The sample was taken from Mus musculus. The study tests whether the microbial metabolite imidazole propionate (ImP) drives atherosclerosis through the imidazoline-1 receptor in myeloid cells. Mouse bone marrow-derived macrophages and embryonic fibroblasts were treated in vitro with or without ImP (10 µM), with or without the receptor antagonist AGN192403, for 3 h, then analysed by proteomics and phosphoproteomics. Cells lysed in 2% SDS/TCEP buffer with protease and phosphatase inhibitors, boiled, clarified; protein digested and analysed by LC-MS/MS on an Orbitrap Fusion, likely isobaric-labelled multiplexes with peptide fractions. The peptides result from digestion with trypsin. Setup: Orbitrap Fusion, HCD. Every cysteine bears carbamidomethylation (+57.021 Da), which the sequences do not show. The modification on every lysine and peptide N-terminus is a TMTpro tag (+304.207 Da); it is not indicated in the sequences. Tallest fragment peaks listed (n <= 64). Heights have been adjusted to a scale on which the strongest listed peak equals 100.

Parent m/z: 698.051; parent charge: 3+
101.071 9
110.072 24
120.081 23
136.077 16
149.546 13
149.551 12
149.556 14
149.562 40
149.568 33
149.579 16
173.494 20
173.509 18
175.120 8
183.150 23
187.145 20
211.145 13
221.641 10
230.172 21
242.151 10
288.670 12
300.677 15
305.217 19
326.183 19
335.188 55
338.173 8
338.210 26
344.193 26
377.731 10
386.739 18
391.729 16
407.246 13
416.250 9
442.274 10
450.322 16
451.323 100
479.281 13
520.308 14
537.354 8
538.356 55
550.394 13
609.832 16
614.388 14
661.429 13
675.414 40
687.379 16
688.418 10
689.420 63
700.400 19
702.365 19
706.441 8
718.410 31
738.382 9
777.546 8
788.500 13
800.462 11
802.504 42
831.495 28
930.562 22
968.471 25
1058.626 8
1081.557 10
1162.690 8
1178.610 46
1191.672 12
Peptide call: AGSPTLLNCLM[Oxidation]YK (confidence 99%)
Modified residues: oxidation on M11
Explained intensity: 19%
Bonds covered: 6 of 12
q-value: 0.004
Protein match: Dolichyl-diphosphooligosaccharide--protein glycosyltransferase subunit STT3B (Stt3b, Q3TDQ1)
Residues: 704-716
Peak identities: 136.077 immonium Y | 305.217 intact tag | 451.323 y1 | 520.308 b3 | 614.388 y2 | 700.400 b5-H2O | 718.410 b5 | 831.495 b6 | 1058.626 b8
Another precursor seems to contribute: SSPLIQFNLLHSK (3+), giving 479.281 b2 | 538.356 y2 | 675.414 y3 | 689.420 b4 | 788.500 y4 | 802.504 b5 | 930.562 b6 | 1191.672 b8